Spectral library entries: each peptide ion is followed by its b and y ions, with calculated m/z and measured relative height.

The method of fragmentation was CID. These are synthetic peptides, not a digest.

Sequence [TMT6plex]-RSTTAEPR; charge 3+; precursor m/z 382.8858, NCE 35
- 175.119=30 y1
- 272.172=509 y2
- 337.677=10 y6²⁺
- 401.214=30 y3
- 438.243=999 b6²⁺
- 472.251=20 y4
- 473.303=10 b2
- 486.769=20 b7²⁺

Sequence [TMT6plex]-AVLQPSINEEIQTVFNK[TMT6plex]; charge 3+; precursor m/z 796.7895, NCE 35
- 301.207=12 b1
- 376.276=163 y1
- 400.276=23 b2
- 483.285=23 y6²⁺
- 490.319=232 y2
- 513.360=46 b3
- 539.827=23 y7²⁺
- 604.348=12 y8²⁺
- 637.387=999 y3
- 641.418=221 b4
- 668.869=23 y9²⁺
- 725.891=35 y10²⁺
- 736.456=139 y4
- 738.471=23 b5
- 782.433=70 y11²⁺
- 825.503=12 b6
- 837.503=105 y5
- 874.475=35 y13²⁺
- 938.587=70 b7
- 965.562=58 y6
- 995.046=23 y15²⁺
- 1052.630=23 b8
- 1078.646=23 y7
- 1181.673=23 b9
- 1310.715=46 b10
- 1423.799=58 b11

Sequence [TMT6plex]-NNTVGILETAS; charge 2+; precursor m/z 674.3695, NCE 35
- 278.135=48 y3
- 344.213=48 b1
- 407.177=95 y4
- 520.261=381 y5
- 559.304=190 b3
- 658.372=428 b4
- 690.367=143 y7
- 715.394=48 b5
- 789.435=48 y8
- 828.478=999 b6
- 941.562=285 b7
- 1070.604=285 b8
- 1171.652=48 b9

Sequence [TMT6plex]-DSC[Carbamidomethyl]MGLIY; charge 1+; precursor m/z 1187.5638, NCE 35
- 345.197=10 b1
- 432.229=10 b2
- 592.260=50 b3
- 723.300=80 b4
- 780.322=220 b5
- 843.374=10 y7
- 893.406=739 b6
- 1006.490=999 b7

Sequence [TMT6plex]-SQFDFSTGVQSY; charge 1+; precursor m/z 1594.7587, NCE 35
- 445.261=10 b2
- 592.329=90 b3
- 707.356=979 b4
- 854.425=400 b5
- 941.457=320 b6
- 1042.504=240 b7
- 1099.526=539 b8
- 1198.594=999 b9
- 1278.564=10 y11
- 1326.653=779 b10
- 1413.685=380 b11

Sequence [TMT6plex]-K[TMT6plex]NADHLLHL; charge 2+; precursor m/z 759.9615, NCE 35
- 269.161=110 y2
- 382.245=70 y3
- 444.271=110 b4²⁺
- 495.329=20 y4
- 512.801=130 b5²⁺
- 569.343=320 b6²⁺
- 587.428=30 b1
- 625.885=460 b7²⁺
- 632.388=280 y5
- 694.414=999 b8²⁺
- 701.471=30 b2
- 747.415=10 y6
- 772.508=10 b3
- 887.535=519 b4
- 932.495=20 y8
- 1024.594=80 b5
- 1137.678=140 b6
- 1250.762=250 b7

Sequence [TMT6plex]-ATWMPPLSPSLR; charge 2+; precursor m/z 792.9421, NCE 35
- 301.207=90 b1
- 385.232=10 y7²⁺
- 402.255=120 b2
- 472.288=60 y4
- 559.320=50 y5
- 588.334=300 b3
- 672.404=20 y6
- 719.375=629 b4
- 769.457=110 y7
- 816.428=10 b5
- 866.509=999 y8
- 997.550=240 y9
- 1026.564=50 b7
- 1113.596=80 b8
- 1183.629=130 y10
- 1284.677=140 y11
- 1297.681=20 b10
- 1410.765=40 b11

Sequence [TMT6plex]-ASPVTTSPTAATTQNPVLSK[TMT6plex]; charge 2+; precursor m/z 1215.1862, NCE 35
- 376.276=120 y1
- 388.239=130 b2
- 463.308=250 y2
- 576.392=300 y3
- 584.361=260 b4
- 675.460=30 y4
- 685.408=210 b5
- 772.513=629 y5
- 778.946=20 y13²⁺
- 786.456=300 b6
- 822.462=30 y14²⁺
- 873.488=629 b7
- 886.556=300 y6
- 970.541=20 b8
- 973.044=20 y17²⁺
- 1014.615=110 y7
- 1021.570=120 y18²⁺
- 1065.086=50 y19²⁺
- 1071.588=150 b9
- 1115.662=260 y8
- 1142.625=310 b10
- 1216.710=60 y9
- 1287.747=340 y10
- 1314.710=180 b12
- 1358.784=110 y11
- 1415.758=100 b13
- 1459.832=50 y12
- 1543.817=160 b14
- 1556.885=999 y13
- 1643.917=410 y14
- 1657.859=450 b15
- 1744.964=190 y15
- 1754.912=30 b16
- 1846.012=270 y16
- 1853.981=120 b17
- 1945.080=30 y17
- 1967.065=150 b18

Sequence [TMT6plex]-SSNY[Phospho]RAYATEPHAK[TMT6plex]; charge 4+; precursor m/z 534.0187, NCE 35
- 292.690=300 y3²⁺
- 317.202=20 b1
- 341.216=939 y4²⁺
- 376.276=190 y1
- 447.313=739 y2
- 456.261=10 y6²⁺
- 459.208=30 b5²⁺
- 491.780=10 y7²⁺
- 494.726=30 b6²⁺
- 518.277=20 b3
- 562.921=120 b12³⁺
- 573.311=20 y8²⁺
- 576.258=80 b7²⁺
- 577.280=20 y12³⁺
- 584.372=80 y3
- 586.600=30 b13³⁺
- 608.830=20 y9²⁺
- 611.776=70 b8²⁺
- 662.300=60 b9²⁺
- 681.424=30 y4
- 686.880=50 y10²⁺
- 726.822=999 b10²⁺
- 775.348=140 b11²⁺

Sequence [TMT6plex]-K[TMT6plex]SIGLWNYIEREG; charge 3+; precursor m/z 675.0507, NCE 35
- 294.218=50 b1²⁺
- 302.158=10 y5²⁺
- 337.734=130 b2²⁺
- 361.183=150 y3
- 394.276=170 b3²⁺
- 422.786=300 b4²⁺
- 479.328=300 b5²⁺
- 490.226=100 y4
- 572.368=200 b6²⁺
- 587.428=70 b1
- 590.293=20 y9²⁺
- 603.310=190 y5
- 618.804=50 y10²⁺
- 629.390=999 b7²⁺
- 710.921=629 b8²⁺
- 766.373=230 y6
- 767.463=340 b9²⁺
- 787.544=30 b3
- 831.985=360 b10²⁺
- 844.566=60 b4
- 880.416=300 y7
- 957.650=90 b5
- 1066.495=190 y8
- 1143.729=20 b6
- 1179.579=30 y9
- 1236.601=170 y10
- 1349.685=20 y11
- 1436.717=40 y12

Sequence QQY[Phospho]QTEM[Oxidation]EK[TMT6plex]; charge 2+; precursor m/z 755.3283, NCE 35
- 257.124=50 b2
- 376.276=719 y1
- 391.202=20 y4²⁺
- 500.154=130 b3
- 505.318=649 y2
- 505.755=330 y6²⁺
- 627.270=300 y7²⁺
- 628.213=120 b4
- 652.354=999 y3
- 691.299=260 y8²⁺
- 729.260=579 b5
- 781.396=450 y4
- 858.303=40 b6
- 882.444=669 y5
- 1005.338=40 b7
- 1010.503=140 y6
- 1134.381=50 b8
- 1253.532=110 y7

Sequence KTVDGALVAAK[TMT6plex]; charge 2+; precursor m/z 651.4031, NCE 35
- 230.150=782 b2
- 286.656=43 b6²⁺
- 329.218=174 b3
- 343.198=109 b7²⁺
- 376.276=999 y1
- 401.273=152 y6²⁺
- 428.250=22 b9²⁺
- 429.784=348 y7²⁺
- 444.245=999 b4
- 447.313=413 y2
- 463.769=65 b10²⁺
- 487.298=87 y8²⁺
- 501.267=304 b5
- 518.350=717 y3
- 536.832=391 y9²⁺
- 572.304=456 b6
- 587.356=239 y10²⁺
- 617.418=652 y4
- 685.388=456 b7
- 730.502=217 y5
- 784.456=521 b8
- 801.540=109 y6
- 855.493=326 b9
- 858.561=934 y7
- 926.531=239 b10
- 973.588=434 y8
- 1072.656=348 y9

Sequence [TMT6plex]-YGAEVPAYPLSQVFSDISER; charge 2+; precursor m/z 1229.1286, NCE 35
- 393.234=40 b1
- 450.255=80 b2
- 504.278=140 y4
- 521.292=130 b3
- 619.305=20 y5
- 650.335=689 b4
- 689.354=10 y12²⁺
- 706.337=30 y6
- 749.403=599 b5
- 846.456=50 b6
- 853.405=60 y7
- 854.931=20 y15²⁺
- 917.493=150 b7
- 952.473=50 y8
- 1080.532=300 y9
- 1167.564=80 y10
- 1177.609=20 b9
- 1280.648=10 y11
- 1290.693=40 b10
- 1377.725=500 b11
- 1505.784=20 b12
- 1540.764=90 y13
- 1604.852=30 b13
- 1611.801=40 y14
- 1708.854=999 y15
- 1751.921=20 b14
- 1807.922=110 y16
- 1936.965=40 y17
- 1953.980=100 b16

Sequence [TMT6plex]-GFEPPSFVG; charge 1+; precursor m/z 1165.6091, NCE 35
- 434.260=160 b2
- 506.261=20 y5
- 563.303=909 b3
- 603.314=769 y6
- 660.355=130 b4
- 732.356=10 y7
- 757.408=30 b5
- 844.440=160 b6
- 879.425=20 y8
- 991.509=639 b7
- 1090.577=999 b8